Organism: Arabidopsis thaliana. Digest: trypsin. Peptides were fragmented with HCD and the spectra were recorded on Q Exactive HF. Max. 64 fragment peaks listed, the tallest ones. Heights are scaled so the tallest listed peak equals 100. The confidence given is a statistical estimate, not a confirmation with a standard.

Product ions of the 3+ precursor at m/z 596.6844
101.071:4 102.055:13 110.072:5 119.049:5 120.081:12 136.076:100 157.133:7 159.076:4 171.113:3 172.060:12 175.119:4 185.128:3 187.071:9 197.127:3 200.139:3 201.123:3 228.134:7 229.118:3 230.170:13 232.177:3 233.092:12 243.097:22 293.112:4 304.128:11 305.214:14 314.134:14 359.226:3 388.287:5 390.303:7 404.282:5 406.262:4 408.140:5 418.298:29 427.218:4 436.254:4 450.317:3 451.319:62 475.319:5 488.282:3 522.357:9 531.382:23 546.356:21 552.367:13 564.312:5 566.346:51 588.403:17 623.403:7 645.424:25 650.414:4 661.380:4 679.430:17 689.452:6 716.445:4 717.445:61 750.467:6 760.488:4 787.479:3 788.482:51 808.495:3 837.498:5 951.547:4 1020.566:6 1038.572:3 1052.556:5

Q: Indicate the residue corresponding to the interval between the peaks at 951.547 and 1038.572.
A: The separation is 87.025, consistent with serine (S) at residue mass 87.032.

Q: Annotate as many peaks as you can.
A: 451.32 (y1 +K[+304.2071]), 566.35 (y2 +D), 679.43 (y3 +I), 750.47 (y4 +A), 837.50 (y5 +S), 418.30 (b1 +[+304.2071]-L), 531.38 (b2 +I), 588.40 (b3 +G), 717.45 (b4 +E), 788.48 (b5 +A), 951.55 (b6 +Y), 1038.57 (b7 +S), 1020.57 (b7-H2O), 390.30 (a1), 689.45 (a4), 760.49 (a5), 157.13 (AI-CO internal), 159.08 (SA internal), 171.11 (IG internal), 185.13 (AI internal), 187.07 (GE internal), 201.12 (ID-CO internal), 229.12 (ID internal), 102.06 (immonium E), 136.08 (immonium Y), 305.21 (tag ion)

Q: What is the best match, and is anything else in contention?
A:
#1 [+304.2071]-LIGEAYSAIDK[+304.2071] (confidence 99%)

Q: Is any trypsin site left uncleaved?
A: No site was missed.

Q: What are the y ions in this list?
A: y1, y2, y3, y4 and y5.

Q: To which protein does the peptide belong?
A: Small ribosomal subunit protein bS20c (RPS20, Q9ASV6), residues 142 to 152; the same sequence is also encoded elsewhere (other genes: 1).